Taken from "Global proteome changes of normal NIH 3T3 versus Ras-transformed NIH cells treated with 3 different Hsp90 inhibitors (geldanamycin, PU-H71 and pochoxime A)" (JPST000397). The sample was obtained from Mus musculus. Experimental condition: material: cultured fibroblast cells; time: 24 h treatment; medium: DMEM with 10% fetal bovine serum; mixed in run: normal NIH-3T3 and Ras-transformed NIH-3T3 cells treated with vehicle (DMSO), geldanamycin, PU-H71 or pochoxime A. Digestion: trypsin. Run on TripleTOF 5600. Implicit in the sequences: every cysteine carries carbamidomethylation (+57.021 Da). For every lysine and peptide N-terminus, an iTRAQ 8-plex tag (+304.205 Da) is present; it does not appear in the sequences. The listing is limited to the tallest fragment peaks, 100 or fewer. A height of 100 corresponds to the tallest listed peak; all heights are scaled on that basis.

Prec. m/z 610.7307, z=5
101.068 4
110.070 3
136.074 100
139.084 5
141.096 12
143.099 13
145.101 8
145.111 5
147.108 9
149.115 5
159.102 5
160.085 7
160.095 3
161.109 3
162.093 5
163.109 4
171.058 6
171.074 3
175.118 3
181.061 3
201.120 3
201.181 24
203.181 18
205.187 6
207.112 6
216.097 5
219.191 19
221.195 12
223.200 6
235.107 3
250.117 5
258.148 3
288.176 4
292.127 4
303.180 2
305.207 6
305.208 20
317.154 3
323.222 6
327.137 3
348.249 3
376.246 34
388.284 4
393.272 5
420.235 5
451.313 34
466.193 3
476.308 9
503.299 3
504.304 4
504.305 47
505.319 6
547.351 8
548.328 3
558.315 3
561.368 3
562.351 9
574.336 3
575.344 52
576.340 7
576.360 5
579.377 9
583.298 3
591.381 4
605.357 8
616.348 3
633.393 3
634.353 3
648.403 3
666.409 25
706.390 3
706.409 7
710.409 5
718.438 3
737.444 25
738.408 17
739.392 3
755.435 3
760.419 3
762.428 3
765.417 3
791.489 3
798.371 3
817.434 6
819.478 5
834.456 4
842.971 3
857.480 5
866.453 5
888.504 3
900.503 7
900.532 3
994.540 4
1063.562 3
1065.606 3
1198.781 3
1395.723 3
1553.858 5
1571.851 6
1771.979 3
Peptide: AQAYQTGKDISTNYYASQK [99%]
PTMs: only the fixed ones
Elemental formula: C114[13C]21H213N34[15N]3O42
Calculated monoisotopic mass: 3048.6284 Da
Mass error: -3.7 ppm
Share of listed intensity explained: 58%
Bonds covered: 14 of 18
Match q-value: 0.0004
Observed mass: 3048.617 Da
Order taken from the database: T6-D9, T12-N13
Peak identities:
| m/z | ion |
|---|---|
| 136.07 | imm Y |
| 201.12 | internal IS |
| 207.11 | internal AY-CO |
| 216.10 | internal TN |
| 235.11 | internal AY |
| 292.13 | internal YQ |
| 305.21 | intact tag |
| 348.25 | a1 |
| 376.25 | b1 |
| 451.31 | y1 |
| 466.19 | internal STNY |
| 476.31 | a2 |
| 504.31 | b2 |
| 547.35 | a3 |
| 548.33 | internal KD |
| 558.32 | b3-NH3 |
| 562.35 | y2-NH3 |
| 575.34 | b3 |
| 579.38 | y2 |
| 605.36 | internal GKD |
| 648.40 | y3-H2O |
| 666.41 | y3 |
| 710.41 | a4 |
| 718.44 | internal GKDI |
| 737.44 | y4 |
| 738.41 | b4 |
| 834.46 | b10-NH3(2+) |
| 842.97 | b10(2+) |
| 866.45 | b5 |
| 900.50 | y5 |
| 1063.56 | y6 |
| 1553.86 | b9-H2O |
| 1571.85 | b9 |
| 1771.98 | b11 |